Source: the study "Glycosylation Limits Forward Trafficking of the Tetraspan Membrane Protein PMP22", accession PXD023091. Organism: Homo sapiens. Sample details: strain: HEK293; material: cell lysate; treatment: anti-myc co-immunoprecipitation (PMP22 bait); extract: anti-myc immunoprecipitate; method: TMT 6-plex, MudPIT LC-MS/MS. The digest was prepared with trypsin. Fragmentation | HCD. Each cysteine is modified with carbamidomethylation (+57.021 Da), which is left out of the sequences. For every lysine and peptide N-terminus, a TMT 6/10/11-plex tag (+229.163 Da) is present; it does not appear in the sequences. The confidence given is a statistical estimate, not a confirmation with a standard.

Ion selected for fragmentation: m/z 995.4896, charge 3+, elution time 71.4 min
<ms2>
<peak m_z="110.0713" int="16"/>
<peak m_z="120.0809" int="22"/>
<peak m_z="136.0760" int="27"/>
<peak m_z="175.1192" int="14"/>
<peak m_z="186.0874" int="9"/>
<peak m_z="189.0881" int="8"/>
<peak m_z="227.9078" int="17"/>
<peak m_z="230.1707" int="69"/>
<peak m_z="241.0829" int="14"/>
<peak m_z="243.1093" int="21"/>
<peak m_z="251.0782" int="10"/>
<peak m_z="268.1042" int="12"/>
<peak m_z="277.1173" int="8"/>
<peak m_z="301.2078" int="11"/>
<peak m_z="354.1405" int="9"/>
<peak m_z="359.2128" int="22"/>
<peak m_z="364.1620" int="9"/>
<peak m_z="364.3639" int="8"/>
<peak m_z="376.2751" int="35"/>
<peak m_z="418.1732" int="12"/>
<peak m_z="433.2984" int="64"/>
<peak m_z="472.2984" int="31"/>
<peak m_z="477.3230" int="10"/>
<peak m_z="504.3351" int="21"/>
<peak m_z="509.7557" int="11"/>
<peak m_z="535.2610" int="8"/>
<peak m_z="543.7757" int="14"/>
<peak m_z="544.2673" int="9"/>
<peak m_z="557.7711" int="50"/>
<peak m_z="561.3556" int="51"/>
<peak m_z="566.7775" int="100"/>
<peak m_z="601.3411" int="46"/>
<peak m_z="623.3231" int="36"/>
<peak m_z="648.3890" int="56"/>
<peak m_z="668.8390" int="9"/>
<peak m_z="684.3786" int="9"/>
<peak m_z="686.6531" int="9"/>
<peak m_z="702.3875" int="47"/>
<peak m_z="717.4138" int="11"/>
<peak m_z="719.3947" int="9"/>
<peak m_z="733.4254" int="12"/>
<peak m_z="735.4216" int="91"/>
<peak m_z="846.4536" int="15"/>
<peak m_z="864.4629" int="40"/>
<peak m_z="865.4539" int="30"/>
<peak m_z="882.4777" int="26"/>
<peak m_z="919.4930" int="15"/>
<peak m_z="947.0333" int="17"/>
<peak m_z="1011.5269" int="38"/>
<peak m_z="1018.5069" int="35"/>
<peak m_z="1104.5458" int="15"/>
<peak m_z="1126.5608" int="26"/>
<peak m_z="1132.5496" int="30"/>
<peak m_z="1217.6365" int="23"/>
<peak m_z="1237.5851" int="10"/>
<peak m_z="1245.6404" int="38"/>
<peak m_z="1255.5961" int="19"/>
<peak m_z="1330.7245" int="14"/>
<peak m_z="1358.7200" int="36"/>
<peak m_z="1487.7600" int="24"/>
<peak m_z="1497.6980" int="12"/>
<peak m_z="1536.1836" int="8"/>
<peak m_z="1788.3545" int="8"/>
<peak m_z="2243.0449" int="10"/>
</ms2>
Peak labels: y1+ +K at 376.2751 | y2+ +G at 433.2984 | y3+ +A at 504.3351 | y4+ +G at 561.3556 | y5+ +S at 648.3890 | y6+ +S at 735.4216 | y7+ +E at 864.4629 | y8+ +F at 1011.5269 | y9+ +D at 1126.5608 | y10+ +E at 1255.5961 | y13+ +GGQ at 1497.6980 | b1+ +E at 359.2128 | b2+ +I at 472.2984 | b3+ +E at 601.3411 | b4+ +T at 702.3875 | b5+ +Y at 865.4539 | b6+ +H[+15.9949] at 1018.5069 | b6++ at 509.7557 | b7+ +N at 1132.5496 | b7++ at 566.7775 | b8+ +L at 1245.6404 | b8++ at 623.3231 | b9+ +L at 1358.7200 | b10+ +E at 1487.7600 | y6-H2O+ at 717.4138 | y7-H2O+ at 846.4536 | y10-H2O+ at 1237.5851 | b4-H2O+ at 684.3786 | b7-H2O++ at 557.7711 | a8+ at 1217.6365 | a9+ at 1330.7245 | internal GQ at 186.0874 | internal GGQ at 243.1093 | internal H[+15.9949]N at 268.1042 | internal FE at 277.1173 | internal TYH[+15.9949] at 418.1732 | imm H at 110.0713 | imm F at 120.0809 | imm Y at 136.0760 | tag ion at 230.1707
Candidate peptides: {"EIETYH[+15.9949]NLLEGGQEDFESSGAGK": "90%"}
PTMs: oxidation on H6; Chemical formula: C123[13C]8H200N30[15N]2O47; Monoisotopic mass: 2983.4453 Da; Precursor error: +0.6 ppm; Share of listed intensity explained: 82%; Bond coverage: 20 of 22; Source protein: Keratin, type I cytoskeletal 9 (KRT9, P35527); Residues: 450-472